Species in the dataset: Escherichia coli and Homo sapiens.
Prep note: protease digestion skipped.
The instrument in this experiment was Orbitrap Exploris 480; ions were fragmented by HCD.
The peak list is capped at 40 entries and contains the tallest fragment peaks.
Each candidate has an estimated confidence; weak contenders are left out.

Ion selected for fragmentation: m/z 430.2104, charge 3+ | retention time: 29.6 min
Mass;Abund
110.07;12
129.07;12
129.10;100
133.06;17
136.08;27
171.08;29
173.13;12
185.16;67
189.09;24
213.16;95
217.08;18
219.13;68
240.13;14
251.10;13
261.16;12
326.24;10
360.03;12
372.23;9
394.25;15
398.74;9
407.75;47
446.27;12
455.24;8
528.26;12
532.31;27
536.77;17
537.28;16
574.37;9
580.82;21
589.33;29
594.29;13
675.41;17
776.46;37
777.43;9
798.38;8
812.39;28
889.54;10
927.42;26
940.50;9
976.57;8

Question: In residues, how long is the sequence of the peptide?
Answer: 10 residues.

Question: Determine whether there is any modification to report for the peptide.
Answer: No modification to report.

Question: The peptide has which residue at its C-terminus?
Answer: N (asparagine).

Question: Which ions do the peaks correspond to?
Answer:
133.06: y1
261.16: y2
455.24: y7^2+
536.77: y8^2+
594.29: y9^2+
217.08: b2
528.26: y8-NH3^2+
189.09: a2
136.08: immonium Y

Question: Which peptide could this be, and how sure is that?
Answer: TDYYRSLEKN, near certain, 99%

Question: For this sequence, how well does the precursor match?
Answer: The calculated m/z equals 430.2105; accordingly, the error equals -0.1 ppm.

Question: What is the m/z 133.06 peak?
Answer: m/z 133.06 = y1; the last residue (N), charge 1+.

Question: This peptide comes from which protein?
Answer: Bifunctional 3'-phosphoadenosine 5'-phosphosulfate synthase 2 (PAPSS2, O95340, Homo sapiens), residues 605 to 614.